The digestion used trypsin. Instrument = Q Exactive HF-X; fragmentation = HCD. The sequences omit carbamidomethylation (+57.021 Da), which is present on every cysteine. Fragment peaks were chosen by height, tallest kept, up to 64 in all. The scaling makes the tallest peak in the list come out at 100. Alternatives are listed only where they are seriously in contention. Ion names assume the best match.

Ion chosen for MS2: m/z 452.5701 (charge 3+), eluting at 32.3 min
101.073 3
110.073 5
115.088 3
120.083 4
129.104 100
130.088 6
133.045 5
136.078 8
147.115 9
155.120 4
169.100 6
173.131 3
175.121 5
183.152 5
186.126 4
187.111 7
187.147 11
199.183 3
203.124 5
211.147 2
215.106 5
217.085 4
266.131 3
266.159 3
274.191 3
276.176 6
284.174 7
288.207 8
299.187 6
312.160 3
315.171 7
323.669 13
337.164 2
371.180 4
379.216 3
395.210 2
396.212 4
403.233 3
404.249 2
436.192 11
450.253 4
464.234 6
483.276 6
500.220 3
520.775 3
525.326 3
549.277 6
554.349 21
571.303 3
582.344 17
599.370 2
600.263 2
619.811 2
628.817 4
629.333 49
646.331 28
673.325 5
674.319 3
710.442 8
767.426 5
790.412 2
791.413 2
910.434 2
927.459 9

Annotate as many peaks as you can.
mz,ion
101.073,immonium Q
110.073,immonium H
129.104,y1-H2O
130.088,y1-NH3
133.045,immonium C(cam)
147.115,y1
187.111,a2
215.106,b2
284.174,y2
395.210,y3-NH3
464.234,y7++
520.775,y8++
525.326,y4
571.303,y9++
619.811,y10-H2O++
628.817,y10++
767.426,y6
910.434,y7-NH3
927.459,y7

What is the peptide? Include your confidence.
VDTLCNQLQHK - secure

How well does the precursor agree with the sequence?
With a calculated m/z of 452.5627, the error comes to +16.3 ppm.

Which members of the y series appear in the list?
y1, y2, y4, y6, y7, y8, y9 and y10.